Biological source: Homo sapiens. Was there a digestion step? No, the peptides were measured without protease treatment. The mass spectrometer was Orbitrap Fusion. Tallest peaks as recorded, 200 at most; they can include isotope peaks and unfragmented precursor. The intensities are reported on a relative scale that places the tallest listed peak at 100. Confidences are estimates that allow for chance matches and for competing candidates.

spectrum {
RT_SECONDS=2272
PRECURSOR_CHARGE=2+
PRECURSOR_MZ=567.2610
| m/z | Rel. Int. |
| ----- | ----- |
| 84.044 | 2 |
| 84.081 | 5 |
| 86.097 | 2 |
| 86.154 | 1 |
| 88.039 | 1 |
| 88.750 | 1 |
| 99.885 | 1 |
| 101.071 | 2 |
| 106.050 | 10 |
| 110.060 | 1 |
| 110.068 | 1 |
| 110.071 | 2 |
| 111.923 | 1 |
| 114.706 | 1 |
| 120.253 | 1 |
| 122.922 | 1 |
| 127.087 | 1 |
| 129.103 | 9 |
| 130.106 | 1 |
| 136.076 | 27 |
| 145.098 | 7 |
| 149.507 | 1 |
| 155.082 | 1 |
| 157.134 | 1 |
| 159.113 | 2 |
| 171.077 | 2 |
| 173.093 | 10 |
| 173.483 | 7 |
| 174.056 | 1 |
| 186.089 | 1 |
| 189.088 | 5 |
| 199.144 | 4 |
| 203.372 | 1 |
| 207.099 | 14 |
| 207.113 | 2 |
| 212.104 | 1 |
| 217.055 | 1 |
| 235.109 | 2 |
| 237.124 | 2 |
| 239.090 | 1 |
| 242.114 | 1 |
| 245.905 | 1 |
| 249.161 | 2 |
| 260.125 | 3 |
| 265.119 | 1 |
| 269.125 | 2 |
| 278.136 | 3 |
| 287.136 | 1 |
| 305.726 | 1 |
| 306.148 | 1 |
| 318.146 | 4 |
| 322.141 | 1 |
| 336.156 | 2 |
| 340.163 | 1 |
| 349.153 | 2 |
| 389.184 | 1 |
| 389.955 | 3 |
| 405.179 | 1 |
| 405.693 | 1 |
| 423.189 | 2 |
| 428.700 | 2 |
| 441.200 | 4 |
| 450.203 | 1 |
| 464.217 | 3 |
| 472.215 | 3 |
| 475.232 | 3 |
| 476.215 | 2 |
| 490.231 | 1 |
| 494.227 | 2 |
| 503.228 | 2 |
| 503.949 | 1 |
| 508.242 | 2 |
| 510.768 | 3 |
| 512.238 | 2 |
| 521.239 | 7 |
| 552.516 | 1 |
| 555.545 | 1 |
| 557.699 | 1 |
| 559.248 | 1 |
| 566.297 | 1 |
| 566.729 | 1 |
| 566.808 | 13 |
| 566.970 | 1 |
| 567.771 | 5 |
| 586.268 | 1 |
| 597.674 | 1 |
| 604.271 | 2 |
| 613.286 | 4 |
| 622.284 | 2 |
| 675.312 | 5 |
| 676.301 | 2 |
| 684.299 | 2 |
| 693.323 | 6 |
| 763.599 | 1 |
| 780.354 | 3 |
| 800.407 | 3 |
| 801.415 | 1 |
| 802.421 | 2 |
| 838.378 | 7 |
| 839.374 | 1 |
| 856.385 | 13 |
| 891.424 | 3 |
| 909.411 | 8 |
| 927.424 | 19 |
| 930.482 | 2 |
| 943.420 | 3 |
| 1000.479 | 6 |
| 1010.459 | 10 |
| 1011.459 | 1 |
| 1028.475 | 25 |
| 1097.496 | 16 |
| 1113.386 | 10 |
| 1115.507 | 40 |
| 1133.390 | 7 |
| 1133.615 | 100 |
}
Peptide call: ATYGQTAYATS, very strong
PTMs: none | Chemical formula: C49H72N12O19 | Calculated monoisotopic mass: 1132.5037 Da | Share of listed intensity explained: 46% | Cleavages seen: 8 of 10 | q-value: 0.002 | Source protein: RNA-binding protein EWS (EWSR1, Q01844) | Observed mass: 1132.507 Da | Stretches of unproven order: A1-T2, G4-Q5
Assignments: y1 106.050 | y2 207.099 | y3 278.136 | y4 441.200 | y5 512.238 | y6 613.286 | b2 173.093 | b3 336.156 | b5 521.239 | b6 622.284 | b7 693.323 | b8 856.385 | b9 927.424 | b10 1028.475 | y1-H2O 88.039 | y2-H2O 189.088 | y3-H2O 260.125 | y4-H2O 423.189 | y5-H2O 494.227 | y8-H2O 780.354 | y9-H2O 943.420 | b2-H2O 155.082 | b3-H2O 318.146 | b5-H2O 503.228 | b6-H2O 604.271 | b7-H2O 675.312 | b7-NH3 676.301 | b8-H2O 838.378 | b9-H2O 909.411 | b10-H2O 1010.459 | a2 145.098 | a10 1000.479 | int GQ 186.089 | int AY-CO 207.113 | int AY 235.109 | int TY-CO 237.124 | int TY 265.119 | int GQT-H2O 269.125 | int GQT 287.136 | int AYA 306.148 | int TYG 322.141 | int YGQ 349.153 | int TYGQ 450.203 | int QTAY 464.217 | imm. Q-NH3 84.044 | imm. Q 101.071 | imm. Y 136.076 | b8-H2O+i 839.374 | b10-H2O+i 1011.459